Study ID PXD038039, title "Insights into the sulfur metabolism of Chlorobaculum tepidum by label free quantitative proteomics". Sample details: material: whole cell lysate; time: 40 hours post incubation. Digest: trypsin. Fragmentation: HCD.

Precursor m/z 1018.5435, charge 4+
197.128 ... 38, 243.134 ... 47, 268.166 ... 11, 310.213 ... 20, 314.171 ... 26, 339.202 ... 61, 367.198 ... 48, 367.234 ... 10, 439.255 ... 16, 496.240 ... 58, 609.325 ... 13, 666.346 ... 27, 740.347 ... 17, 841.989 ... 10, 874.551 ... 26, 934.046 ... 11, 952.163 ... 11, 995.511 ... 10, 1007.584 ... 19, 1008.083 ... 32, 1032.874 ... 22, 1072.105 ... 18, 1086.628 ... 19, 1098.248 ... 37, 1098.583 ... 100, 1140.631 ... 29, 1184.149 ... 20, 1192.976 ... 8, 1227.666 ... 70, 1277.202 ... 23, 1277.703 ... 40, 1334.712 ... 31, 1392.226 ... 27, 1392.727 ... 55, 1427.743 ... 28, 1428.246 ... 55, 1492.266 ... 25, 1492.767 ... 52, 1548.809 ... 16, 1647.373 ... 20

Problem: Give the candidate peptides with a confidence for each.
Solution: [-17.0265]-QAALELGLPVLEADDVSSHEFALQVAAARPDVIVVAAFR, probability 0.99

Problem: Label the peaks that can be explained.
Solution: internal-PV = 197.128, internal-LE = 243.134, internal-GLP = 268.166, internal-LPV = 310.213, internal-ALE = 314.171, a4 = 339.202, b4 = 367.198, internal-GLPV = 367.234, internal-PVLE = 439.255, b5 = 496.240, b6 = 609.325, b7 = 666.346, y16++ = 841.989, y8 = 874.551, y18++ = 934.046, y27+++ = 952.163, y19++ = 1007.584, y19++ 13C = 1008.083, y29+++ = 1032.874, y20++ = 1072.105, y10 = 1086.628, y31+++ = 1098.248, y31+++ 13C = 1098.583, y21++ = 1140.631, y22++ = 1184.149, y23++ = 1227.666, y24++ = 1277.202, y24++ 13C = 1277.703, y25++ = 1334.712, y26++ = 1392.226, y26++ 13C = 1392.727, y27++ = 1427.743, y27++ 13C = 1428.246, y28++ = 1492.266, y28++ 13C = 1492.767, y29++ = 1548.809

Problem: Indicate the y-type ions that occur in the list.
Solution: y8, y10, y16, y18, y19, y20, y21, y22, y23, y24, y25, y26, y27, y28, y29 and y31.

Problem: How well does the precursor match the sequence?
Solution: From the calculated m/z, 1018.5442, an error of -0.7 ppm follows.

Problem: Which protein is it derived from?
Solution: Methionyl-tRNA formyltransferase (fmt, Q8KCG8), residues 55 to 93.